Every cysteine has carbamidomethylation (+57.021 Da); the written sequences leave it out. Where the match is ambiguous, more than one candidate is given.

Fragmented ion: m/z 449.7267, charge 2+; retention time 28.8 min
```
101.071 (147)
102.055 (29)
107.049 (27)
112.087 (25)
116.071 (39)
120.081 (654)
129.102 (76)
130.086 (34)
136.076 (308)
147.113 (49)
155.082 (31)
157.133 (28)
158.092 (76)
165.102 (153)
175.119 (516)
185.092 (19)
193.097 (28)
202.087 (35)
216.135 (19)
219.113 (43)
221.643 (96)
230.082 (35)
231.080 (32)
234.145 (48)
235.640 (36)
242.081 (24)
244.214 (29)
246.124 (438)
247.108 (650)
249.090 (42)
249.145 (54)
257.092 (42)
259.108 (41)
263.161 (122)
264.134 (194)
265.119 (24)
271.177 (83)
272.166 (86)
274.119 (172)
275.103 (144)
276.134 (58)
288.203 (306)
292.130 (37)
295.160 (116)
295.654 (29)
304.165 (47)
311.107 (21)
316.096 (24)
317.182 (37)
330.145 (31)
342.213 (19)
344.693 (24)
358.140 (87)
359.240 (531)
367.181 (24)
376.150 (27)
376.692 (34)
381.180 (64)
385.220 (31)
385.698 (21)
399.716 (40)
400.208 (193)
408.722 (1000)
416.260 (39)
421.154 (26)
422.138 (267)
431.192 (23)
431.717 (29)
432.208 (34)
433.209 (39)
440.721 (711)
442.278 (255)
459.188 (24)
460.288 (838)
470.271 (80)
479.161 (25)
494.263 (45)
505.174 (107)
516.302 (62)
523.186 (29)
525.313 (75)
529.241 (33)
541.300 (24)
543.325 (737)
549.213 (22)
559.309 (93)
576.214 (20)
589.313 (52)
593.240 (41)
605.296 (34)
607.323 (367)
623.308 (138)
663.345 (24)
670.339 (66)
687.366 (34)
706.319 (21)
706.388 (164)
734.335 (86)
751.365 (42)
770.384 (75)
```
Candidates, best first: {"QYM[Oxidation]TAIR": "99%"}
Mods: oxidation on M3; Molecular formula: C38H63N11O12S; Theoretical neutral mass: 897.4378 Da; Precursor error: +1.1 ppm; Matched intensity: 54%; Backbone bonds with an ion: 6 of 6; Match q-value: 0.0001; Measured neutral mass: 897.439 Da
Marked peaks:
ion	m/z
a1	101.07
R-NH3 immonium	112.09
Y immonium	136.08
y1-NH3	158.09
y1	175.12
y4-H2O++	221.64
internal M[Oxidation]T-H2O	231.08
internal M[Oxidation]T	249.09
a2	264.13
y2-NH3	271.18
y5-CH4SO++	272.17
b2-H2O	274.12
b2-NH3	275.10
y2	288.20
b2	292.13
y5-H2O++	295.16
y5-NH3++	295.65
y5++	304.17
internal YM[Oxidation]	311.11
y3-NH3	342.21
y3	359.24
y6-H2O++	376.69
y6++	385.70
b3-H2O	421.15
b3-NH3	422.14
internal M[Oxidation]TAI	433.21
p-H2O++	440.72
y4-H2O	442.28
y4	460.29
b4-NH3	523.19
y5-CH4SO	543.33
y5-H2O	589.31
b5-H2O	593.24
y5	607.32
b6-H2O	706.32
y6-CH4SO	706.39
y6	770.38
Likely also present: FQEIM[Oxidation]SK/2 at m/z 449.72, with y1 147.11, y2 234.15, b2 276.13, y3 381.18, y4 494.26, y5 623.31, y6 751.37

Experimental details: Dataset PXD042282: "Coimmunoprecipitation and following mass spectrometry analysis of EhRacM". The sample was prepared from Entamoeba histolytica HM-1:IMSS. Conditions of this sample: strain: HM-1:IMSS; material: trophozoites; genotype: HA-EhRacM overexpression; treatment: DSP crosslinking; medium: BIS medium; extract: anti-HA co-immunoprecipitation eluate. Peptides were produced with trypsin as the protease. The instrument used was Orbitrap Fusion Lumos.